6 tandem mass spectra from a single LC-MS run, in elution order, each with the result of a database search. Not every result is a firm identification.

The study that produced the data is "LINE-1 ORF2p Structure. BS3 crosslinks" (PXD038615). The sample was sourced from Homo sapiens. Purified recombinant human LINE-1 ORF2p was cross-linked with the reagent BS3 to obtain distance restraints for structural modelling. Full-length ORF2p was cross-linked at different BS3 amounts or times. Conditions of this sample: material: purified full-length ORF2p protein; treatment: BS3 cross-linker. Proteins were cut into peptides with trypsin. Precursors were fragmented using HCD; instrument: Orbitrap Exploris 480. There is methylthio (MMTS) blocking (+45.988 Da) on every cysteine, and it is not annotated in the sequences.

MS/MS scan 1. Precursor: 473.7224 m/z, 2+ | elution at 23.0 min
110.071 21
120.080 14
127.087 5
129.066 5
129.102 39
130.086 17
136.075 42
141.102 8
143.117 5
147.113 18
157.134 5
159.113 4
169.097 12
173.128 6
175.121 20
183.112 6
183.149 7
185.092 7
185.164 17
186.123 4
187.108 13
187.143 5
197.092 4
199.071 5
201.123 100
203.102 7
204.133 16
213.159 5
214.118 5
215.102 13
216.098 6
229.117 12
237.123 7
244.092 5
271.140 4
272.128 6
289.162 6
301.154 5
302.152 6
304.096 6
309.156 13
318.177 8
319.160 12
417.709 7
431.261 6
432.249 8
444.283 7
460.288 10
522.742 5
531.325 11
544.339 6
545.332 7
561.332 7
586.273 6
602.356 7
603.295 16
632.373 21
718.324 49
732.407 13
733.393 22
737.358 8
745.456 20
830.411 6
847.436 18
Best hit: none found

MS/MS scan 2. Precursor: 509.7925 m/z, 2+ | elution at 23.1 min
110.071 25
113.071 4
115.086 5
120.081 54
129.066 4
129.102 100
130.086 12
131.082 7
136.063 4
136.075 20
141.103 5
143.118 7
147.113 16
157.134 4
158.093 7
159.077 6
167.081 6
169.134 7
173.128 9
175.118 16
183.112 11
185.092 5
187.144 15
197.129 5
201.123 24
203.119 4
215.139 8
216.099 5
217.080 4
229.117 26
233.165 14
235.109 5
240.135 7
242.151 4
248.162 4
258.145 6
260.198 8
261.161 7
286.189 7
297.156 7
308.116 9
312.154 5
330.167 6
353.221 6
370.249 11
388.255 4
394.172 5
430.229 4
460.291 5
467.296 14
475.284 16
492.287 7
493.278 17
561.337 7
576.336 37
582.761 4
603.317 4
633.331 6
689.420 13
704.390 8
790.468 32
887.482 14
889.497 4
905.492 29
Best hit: IDTLTSQLK, confident, 99%
Identified fragments:
110.071 25 n/a
113.071 4 n/a
115.086 5 n/a
120.081 54 n/a
129.066 4 n/a
129.102 100 y_1-H2O
130.086 12 y_1-NH3
131.082 7 n/a
136.063 4 n/a
136.075 20 n/a
141.103 5 n/a
143.118 7 n/a
147.113 16 y_1
157.134 4 n/a
158.093 7 n/a
159.077 6 n/a
167.081 6 n/a
169.134 7 n/a
173.128 9 n/a
175.118 16 n/a
183.112 11 n/a
185.092 5 n/a
187.144 15 n/a
197.129 5 n/a
201.123 24 a_2
203.119 4 n/a
215.139 8 n/a
216.099 5 n/a
217.080 4 n/a
229.117 26 b_2
233.165 14 n/a
235.109 5 n/a
240.135 7 n/a
242.151 4 n/a
248.162 4 n/a
258.145 6 n/a
260.198 8 y_2
261.161 7 n/a
286.189 7 n/a
297.156 7 n/a
308.116 9 n/a
312.154 5 b_3-H2O
330.167 6 b_3
353.221 6 n/a
370.249 11 n/a
388.255 4 y_3
394.172 5 n/a
430.229 4 LTSQ internal
460.291 5 n/a
467.296 14 n/a
475.284 16 y_4
492.287 7 n/a
493.278 17 n/a
561.337 7 n/a
576.336 37 y_5
582.761 4 n/a
603.317 4 n/a
633.331 6 n/a
689.420 13 y_6
704.390 8 n/a
790.468 32 y_7
887.482 14 y_8-H2O
889.497 4 n/a
905.492 29 y_8

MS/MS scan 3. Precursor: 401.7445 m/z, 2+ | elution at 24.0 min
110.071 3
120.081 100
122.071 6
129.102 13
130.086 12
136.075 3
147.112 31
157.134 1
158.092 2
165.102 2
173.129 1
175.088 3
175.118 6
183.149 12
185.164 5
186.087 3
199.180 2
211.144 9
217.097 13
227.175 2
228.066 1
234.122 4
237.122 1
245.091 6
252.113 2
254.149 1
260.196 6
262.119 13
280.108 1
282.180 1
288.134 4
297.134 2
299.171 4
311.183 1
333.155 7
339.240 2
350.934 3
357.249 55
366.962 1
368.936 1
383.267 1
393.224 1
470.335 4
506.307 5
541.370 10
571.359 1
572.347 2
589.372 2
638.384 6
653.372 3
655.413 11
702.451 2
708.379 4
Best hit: FNAIPIK, probable, 95%
Identified fragments:
110.071 3 n/a
120.081 100 F immonium
122.071 6 n/a
129.102 13 y_1-H2O
130.086 12 y_1-NH3
136.075 3 n/a
147.112 31 y_1
157.134 1 n/a
158.092 2 NA-CO internal
165.102 2 n/a
173.129 1 n/a
175.088 3 n/a
175.118 6 n/a
183.149 12 IP-CO internal
185.164 5 n/a
186.087 3 NA internal
199.180 2 n/a
211.144 9 IP internal
217.097 13 n/a
227.175 2 n/a
228.066 1 n/a
234.122 4 a_2
237.122 1 n/a
245.091 6 b_2-NH3
252.113 2 n/a
254.149 1 n/a
260.196 6 y_2
262.119 13 b_2
280.108 1 n/a
282.180 1 AIP internal
288.134 4 n/a
297.134 2 n/a
299.171 4 NAI internal
311.183 1 n/a
333.155 7 b_3
339.240 2 y_3-H2O
350.934 3 n/a
357.249 55 y_3
366.962 1 n/a
368.936 1 n/a
383.267 1 n/a
393.224 1 n/a
470.335 4 y_4
506.307 5 n/a
541.370 10 y_5
571.359 1 n/a
572.347 2 n/a
589.372 2 n/a
638.384 6 y_6-NH3
653.372 3 n/a
655.413 11 y_6
702.451 2 n/a
708.379 4 n/a

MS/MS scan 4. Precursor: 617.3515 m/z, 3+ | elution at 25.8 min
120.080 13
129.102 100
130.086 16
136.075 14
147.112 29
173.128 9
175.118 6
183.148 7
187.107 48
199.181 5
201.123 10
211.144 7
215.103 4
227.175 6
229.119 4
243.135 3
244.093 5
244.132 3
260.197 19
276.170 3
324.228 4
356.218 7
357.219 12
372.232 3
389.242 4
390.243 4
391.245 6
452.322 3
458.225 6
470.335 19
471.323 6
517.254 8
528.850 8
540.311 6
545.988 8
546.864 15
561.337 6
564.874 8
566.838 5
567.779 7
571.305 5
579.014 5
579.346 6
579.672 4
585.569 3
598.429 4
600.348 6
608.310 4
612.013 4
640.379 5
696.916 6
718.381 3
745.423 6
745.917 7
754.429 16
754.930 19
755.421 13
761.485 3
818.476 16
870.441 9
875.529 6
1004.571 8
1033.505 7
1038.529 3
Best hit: DVKDLFKENYKPLLK, confident, 99%
Identified fragments:
120.080 13 F immonium
129.102 100 y_1-H2O
130.086 16 y_1-NH3
136.075 14 Y immonium
147.112 29 y_1
173.128 9 n/a
175.118 6 n/a
183.148 7 PL-CO internal
187.107 48 a_2
199.181 5 LL-CO internal
201.123 10 DL-CO internal
211.144 7 PL internal
215.103 4 b_2
227.175 6 LL internal
229.119 4 DL internal
243.135 3 n/a
244.093 5 EN internal
244.132 3 n/a
260.197 19 y_2
276.170 3 FK internal
324.228 4 PLL internal
356.218 7 n/a
357.219 12 n/a
372.232 3 n/a
389.242 4 n/a
390.243 4 n/a
391.245 6 n/a
452.322 3 y_4-H2O
458.225 6 b_4
470.335 19 y_4
471.323 6 n/a
517.254 8 n/a
528.850 8 n/a
540.311 6 n/a
545.988 8 y_13+++
546.864 15 n/a
561.337 6 n/a
564.874 8 n/a
566.838 5 y_9++
567.779 7 n/a
571.305 5 b_5
579.014 5 y_14+++
579.346 6 y_14+++ iso1
579.672 4 n/a
585.569 3 n/a
598.429 4 y_5
600.348 6 n/a
608.310 4 n/a
612.013 4 n/a
640.379 5 y_10++
696.916 6 y_11++
718.381 3 b_6
745.423 6 y_12-H2O++
745.917 7 y_12-NH3++
754.429 16 y_12++
754.930 19 y_12++ iso1
755.421 13 n/a
761.485 3 y_6
818.476 16 y_13++
870.441 9 n/a
875.529 6 y_7
1004.571 8 y_8
1033.505 7 n/a
1038.529 3 n/a

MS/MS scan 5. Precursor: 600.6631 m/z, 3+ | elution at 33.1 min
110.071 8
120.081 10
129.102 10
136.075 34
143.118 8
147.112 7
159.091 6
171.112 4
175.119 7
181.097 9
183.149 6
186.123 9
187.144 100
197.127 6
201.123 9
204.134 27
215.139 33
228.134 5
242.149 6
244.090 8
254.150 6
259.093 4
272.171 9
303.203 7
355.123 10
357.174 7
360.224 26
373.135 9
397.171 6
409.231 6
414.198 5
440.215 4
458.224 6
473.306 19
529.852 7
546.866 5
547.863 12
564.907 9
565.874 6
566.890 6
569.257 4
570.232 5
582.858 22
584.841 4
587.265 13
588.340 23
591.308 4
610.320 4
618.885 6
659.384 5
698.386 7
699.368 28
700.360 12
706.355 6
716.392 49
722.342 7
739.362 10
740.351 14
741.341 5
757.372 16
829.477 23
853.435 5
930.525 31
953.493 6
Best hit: TLEENLGITIQDIGVGK, confident, 98%
Identified fragments:
110.071 8 n/a
120.081 10 n/a
129.102 10 y_1-H2O
136.075 34 n/a
143.118 8 LG-CO internal
147.112 7 y_1
159.091 6 n/a
171.112 4 LG internal
175.119 7 n/a
181.097 9 n/a
183.149 6 n/a
186.123 9 y_2-H2O
187.144 100 a_2
197.127 6 b_2-H2O
201.123 9 n/a
204.134 27 y_2
215.139 33 b_2
228.134 5 NL internal
242.149 6 IQ internal
244.090 8 EN internal
254.150 6 n/a
259.093 4 EE internal
272.171 9 n/a
303.203 7 y_3
355.123 10 EEN-H2O internal
357.174 7 ENL internal
360.224 26 y_4
373.135 9 EEN internal
397.171 6 n/a
409.231 6 n/a
414.198 5 ENLG internal
440.215 4 n/a
458.224 6 TIQD internal
473.306 19 y_5
529.852 7 n/a
546.866 5 n/a
547.863 12 n/a
564.907 9 n/a
565.874 6 n/a
566.890 6 n/a
569.257 4 b_5-H2O
570.232 5 n/a
582.858 22 n/a
584.841 4 n/a
587.265 13 b_5
588.340 23 y_6
591.308 4 n/a
610.320 4 n/a
618.885 6 n/a
659.384 5 n/a
698.386 7 y_7-H2O
699.368 28 y_7-NH3
700.360 12 n/a
706.355 6 n/a
716.392 49 y_7
722.342 7 n/a
739.362 10 b_7-H2O
740.351 14 b_7-NH3
741.341 5 n/a
757.372 16 b_7
829.477 23 y_8
853.435 5 b_8-NH3
930.525 31 y_9
953.493 6 b_9-H2O

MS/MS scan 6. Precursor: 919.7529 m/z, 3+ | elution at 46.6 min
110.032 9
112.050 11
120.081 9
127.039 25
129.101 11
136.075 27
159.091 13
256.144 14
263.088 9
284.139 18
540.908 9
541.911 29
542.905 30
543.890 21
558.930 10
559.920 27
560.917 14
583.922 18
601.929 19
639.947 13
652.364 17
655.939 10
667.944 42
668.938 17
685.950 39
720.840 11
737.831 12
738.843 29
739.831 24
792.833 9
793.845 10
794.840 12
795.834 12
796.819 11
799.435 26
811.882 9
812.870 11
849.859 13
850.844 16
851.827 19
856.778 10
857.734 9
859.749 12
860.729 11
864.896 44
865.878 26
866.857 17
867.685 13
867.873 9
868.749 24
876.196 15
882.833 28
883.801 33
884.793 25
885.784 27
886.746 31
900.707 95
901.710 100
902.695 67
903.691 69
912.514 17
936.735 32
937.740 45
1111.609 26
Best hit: no peptide assigned